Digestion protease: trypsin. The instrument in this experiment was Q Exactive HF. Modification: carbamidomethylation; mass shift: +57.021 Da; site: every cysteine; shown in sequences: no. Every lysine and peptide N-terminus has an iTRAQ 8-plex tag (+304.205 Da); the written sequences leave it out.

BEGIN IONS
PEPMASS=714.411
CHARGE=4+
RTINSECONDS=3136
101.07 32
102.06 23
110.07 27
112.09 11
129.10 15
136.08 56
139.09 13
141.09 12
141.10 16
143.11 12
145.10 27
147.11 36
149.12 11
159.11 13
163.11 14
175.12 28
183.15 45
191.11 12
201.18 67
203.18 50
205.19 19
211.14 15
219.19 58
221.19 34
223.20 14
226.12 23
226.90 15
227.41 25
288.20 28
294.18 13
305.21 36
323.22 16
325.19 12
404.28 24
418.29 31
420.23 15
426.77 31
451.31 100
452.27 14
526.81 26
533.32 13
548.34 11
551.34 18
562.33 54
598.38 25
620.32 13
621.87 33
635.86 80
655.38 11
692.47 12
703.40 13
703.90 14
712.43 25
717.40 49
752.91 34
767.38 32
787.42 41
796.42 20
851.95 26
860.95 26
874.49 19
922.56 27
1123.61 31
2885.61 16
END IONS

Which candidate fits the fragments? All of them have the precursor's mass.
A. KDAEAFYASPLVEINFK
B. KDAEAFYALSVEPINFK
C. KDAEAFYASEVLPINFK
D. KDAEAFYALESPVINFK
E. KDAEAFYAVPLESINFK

KDAEAFYASEVLPINFK, labeled C. The b and y ion matches total 10 for A, 10 for B, 12 for C, 9 for D and 9 for E.

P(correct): 0.90
Peaks accounted for:
102.06 immonium E
136.08 immonium Y
305.21 whole tag
325.19 internal-PIN
426.77 b(2)++
451.31 y(1)+
526.81 b(4)++
562.33 b(5)++
598.38 y(2)+
635.86 b(6)++
712.43 y(3)+
717.40 b(7)++
752.91 b(8)++
787.42 b(9)-H2O++
796.42 b(9)++
851.95 b(10)-H2O++
860.95 b(10)++
922.56 y(5)+